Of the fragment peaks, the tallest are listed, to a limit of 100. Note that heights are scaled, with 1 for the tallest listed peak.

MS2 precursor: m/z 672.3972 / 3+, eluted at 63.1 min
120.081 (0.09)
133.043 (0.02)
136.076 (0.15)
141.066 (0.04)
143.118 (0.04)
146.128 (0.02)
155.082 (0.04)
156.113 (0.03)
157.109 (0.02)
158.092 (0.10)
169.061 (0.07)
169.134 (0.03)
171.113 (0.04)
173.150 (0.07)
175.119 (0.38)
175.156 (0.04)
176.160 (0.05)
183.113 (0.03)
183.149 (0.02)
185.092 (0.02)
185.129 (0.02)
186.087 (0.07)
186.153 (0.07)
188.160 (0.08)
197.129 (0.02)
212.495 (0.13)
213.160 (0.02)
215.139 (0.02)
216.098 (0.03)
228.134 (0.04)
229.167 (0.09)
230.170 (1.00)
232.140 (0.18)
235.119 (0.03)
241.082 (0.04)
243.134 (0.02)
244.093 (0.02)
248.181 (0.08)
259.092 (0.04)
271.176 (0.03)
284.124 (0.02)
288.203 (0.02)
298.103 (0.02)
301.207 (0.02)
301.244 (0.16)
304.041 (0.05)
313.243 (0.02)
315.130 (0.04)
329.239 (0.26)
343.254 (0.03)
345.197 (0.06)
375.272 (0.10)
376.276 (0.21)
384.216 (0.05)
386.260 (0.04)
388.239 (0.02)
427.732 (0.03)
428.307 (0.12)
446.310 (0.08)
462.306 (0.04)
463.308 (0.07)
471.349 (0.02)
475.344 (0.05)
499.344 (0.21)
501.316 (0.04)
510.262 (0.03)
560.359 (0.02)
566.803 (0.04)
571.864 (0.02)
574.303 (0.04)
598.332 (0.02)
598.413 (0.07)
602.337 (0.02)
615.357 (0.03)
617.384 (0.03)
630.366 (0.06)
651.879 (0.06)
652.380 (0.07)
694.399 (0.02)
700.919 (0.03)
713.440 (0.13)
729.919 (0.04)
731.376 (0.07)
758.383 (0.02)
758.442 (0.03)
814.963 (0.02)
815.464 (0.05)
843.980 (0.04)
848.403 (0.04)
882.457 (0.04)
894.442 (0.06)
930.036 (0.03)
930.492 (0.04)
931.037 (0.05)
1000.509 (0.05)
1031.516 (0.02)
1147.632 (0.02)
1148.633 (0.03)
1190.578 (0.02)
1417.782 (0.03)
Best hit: [TMT6plex]-VVAVDC[Carbamidomethyl]GIK[TMT6plex]NNVIR, probability 0.99
Chemical formula: C82[13C]8H157N23[15N]2O24S
Bond coverage: 12 of 13
Protein: Carbamoyl-phosphate synthase [ammonia], mitochondrial (Cps1, Q8C196)
Location: 220-233
Organism: Mus musculus
Annotated peaks:
- imm(C(cam)), 133.04
- y1-H2O, 157.11
- y1-NH3, 158.09
- y1, 175.12
- tag ion, 230.17
- y2-NH3, 271.18
- y2, 288.20
- a1, 301.24
- b1, 329.24
- b2, 428.31
- a3, 471.35
- b3, 499.34
- y4, 501.32
- y8^2+, 571.86
- y5-NH3, 598.33
- b4, 598.41
- y5, 615.36
- y9^2+, 651.88
- y9^2+ 13C, 652.38
- b9^2+, 700.92
- b5, 713.44
- b11^2+, 814.96
- y13^2+, 843.98
- b7, 930.49
- y10, 1417.78
Further peaks fit a co-eluting peptide: [TMT6plex]-DLEGSYYLR (2+), giving b5 731.38, y6 758.38, b6 894.44, y8 1000.51

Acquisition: Organism: Mus musculus. Sample details: material: liver. The enzyme used for digestion was trypsin. Instrument for these spectra: Q Exactive HF.